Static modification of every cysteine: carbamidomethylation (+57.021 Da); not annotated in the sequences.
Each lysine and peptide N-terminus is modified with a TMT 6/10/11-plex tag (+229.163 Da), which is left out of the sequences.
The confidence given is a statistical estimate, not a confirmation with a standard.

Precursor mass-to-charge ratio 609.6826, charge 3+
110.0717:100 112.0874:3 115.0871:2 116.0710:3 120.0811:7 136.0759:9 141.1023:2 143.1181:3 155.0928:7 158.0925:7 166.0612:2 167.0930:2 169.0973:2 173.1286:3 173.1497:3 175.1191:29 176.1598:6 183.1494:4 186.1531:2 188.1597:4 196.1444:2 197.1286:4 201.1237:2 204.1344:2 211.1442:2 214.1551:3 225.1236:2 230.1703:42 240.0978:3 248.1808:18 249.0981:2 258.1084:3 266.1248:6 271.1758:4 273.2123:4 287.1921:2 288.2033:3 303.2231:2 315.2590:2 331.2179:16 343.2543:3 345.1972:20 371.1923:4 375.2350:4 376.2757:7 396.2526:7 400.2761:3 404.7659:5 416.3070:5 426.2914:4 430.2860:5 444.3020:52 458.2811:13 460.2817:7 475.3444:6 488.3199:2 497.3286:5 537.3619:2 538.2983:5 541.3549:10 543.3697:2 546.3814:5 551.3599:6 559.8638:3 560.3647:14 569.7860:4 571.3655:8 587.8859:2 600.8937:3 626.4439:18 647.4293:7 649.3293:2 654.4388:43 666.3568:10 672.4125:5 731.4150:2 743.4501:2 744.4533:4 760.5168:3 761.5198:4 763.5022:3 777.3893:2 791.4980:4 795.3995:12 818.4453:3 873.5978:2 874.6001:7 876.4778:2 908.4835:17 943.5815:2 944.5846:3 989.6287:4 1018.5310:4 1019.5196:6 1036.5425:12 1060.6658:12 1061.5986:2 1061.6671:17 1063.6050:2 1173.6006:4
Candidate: TLPIHQLEQYSLR
Confidence: 0.99
Modifications: only the fixed ones
Calculated mass: 1826.0253 Da
Error: +0.4 ppm
Bond coverage: 12 of 12
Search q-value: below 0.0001
Stretches of unproven order: none
Matched peaks: {"110.0717": "Imm-H", "112.0874": "Imm-R-NH3", "136.0759": "Imm-Y", "158.0925": "y(1)-NH3", "173.1286": "SL-CO internal", "175.1191": "y(1)", "183.1494": "LP-CO internal", "201.1237": "SL internal", "211.1442": "LP internal", "230.1703": "tag ion", "240.0978": "EQ-H2O internal", "258.1084": "EQ internal", "266.1248": "HQ internal", "271.1758": "y(2)-NH3", "288.2033": "y(2)", "303.2231": "a(1)", "331.2179": "b(1)", "371.1923": "QLE internal", "375.2350": "y(3)", "396.2526": "b(5)^2", "416.3070": "a(2)", "426.2914": "b(2)-H2O", "444.3020": "b(2)", "460.2817": "b(6)^2", "538.2983": "y(4)", "541.3549": "b(3)", "626.4439": "a(4)", "649.3293": "y(5)-NH3", "654.4388": "b(4)", "666.3568": "y(5)", "763.5022": "a(5)", "777.3893": "y(6)-H2O", "791.4980": "b(5)", "795.3995": "y(6)", "818.4453": "b(12)-NH3^2", "908.4835": "y(7)", "1018.5310": "y(8)-H2O", "1019.5196": "y(8)-NH3", "1036.5425": "y(8)", "1173.6006": "y(9)"}

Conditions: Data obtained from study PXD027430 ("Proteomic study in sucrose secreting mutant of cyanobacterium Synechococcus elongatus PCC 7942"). The biological source of the sample is Synechococcus elongatus PCC 7942 = FACHB-805. The sample: strain: PCC 7942. Digestion enzyme: trypsin. The peptides were measured on Q Exactive HF.